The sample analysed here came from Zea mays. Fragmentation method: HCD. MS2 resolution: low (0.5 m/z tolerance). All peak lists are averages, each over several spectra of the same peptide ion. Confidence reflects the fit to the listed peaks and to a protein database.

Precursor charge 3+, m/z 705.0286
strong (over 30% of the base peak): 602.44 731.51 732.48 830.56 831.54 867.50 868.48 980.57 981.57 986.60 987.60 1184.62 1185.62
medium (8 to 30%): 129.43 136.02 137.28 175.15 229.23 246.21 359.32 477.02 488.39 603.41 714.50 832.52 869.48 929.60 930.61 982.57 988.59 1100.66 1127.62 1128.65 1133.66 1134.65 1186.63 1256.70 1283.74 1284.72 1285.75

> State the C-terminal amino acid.
Arginine, i.e. R.

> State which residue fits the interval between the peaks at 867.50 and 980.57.
Subtraction gives 113.07, which matches the residue mass of leucine or isoleucine (L/I) (113.08).

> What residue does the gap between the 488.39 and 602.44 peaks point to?
The gap comes to 114.05. The residue that fits is asparagine (N), residue mass 114.04.

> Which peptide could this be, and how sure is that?
FREVYGDLFGVVENELAR
How sure: 99%

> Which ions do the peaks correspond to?
830.56 = y7; 867.50 = b7; 731.51 = y6; 986.60 = y9; 602.44 = y5; 980.57 = b8; 1184.62 = b10; 136.02 = imm Y; 603.41 = y5 isotope; 175.15 = y1; 359.32 = y3; 246.21 = y2; 929.60 = y8; 229.23 = y2-NH3; 714.50 = y6-NH3; 1133.66 = y10; 1127.62 = b9; 1283.74 = b11; 488.39 = y4

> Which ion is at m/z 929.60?
m/z: 929.60 | Ion: y8 | Description: the last 8 residues (VVENELAR), charge 1+